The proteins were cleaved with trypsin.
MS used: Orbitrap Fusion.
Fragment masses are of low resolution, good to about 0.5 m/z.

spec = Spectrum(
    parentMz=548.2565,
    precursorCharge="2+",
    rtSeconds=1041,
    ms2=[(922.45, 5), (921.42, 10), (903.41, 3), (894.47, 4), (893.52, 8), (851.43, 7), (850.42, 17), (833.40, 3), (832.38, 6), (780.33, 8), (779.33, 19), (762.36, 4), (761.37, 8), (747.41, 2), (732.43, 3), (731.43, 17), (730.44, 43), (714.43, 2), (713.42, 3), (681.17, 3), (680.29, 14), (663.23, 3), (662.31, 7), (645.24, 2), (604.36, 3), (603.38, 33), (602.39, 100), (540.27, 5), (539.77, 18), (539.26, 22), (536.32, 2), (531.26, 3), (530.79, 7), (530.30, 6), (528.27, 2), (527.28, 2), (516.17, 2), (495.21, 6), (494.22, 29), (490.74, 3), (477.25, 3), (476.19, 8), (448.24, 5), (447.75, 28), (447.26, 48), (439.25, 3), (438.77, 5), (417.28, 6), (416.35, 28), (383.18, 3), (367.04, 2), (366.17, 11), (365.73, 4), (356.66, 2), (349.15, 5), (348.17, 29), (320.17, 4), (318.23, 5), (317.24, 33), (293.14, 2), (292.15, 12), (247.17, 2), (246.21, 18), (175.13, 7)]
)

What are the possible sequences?
#1 DSYQGEVAAR, probability 99%

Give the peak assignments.
mz,ion
246.21,y2
317.24,y3
348.17,b3-H2O
365.73,y7²⁺
366.17,b3
367.04,b3 13C
416.35,y4
417.28,y4 13C
447.26,y8²⁺
476.19,b4-H2O
494.22,b4
495.21,b4 13C
527.28,y5-H2O
539.26,p-H2O²⁺
602.39,y6
603.38,y6 13C
662.31,b6-H2O
680.29,b6
681.17,b6 13C
713.42,y7-NH3
730.44,y7
731.43,y7 13C
761.37,b7-H2O
779.33,b7
780.33,b7 13C
832.38,b8-H2O
850.42,b8
851.43,b8 13C
893.52,y8
894.47,y8 13C
903.41,b9-H2O
921.42,b9
922.45,b9 13C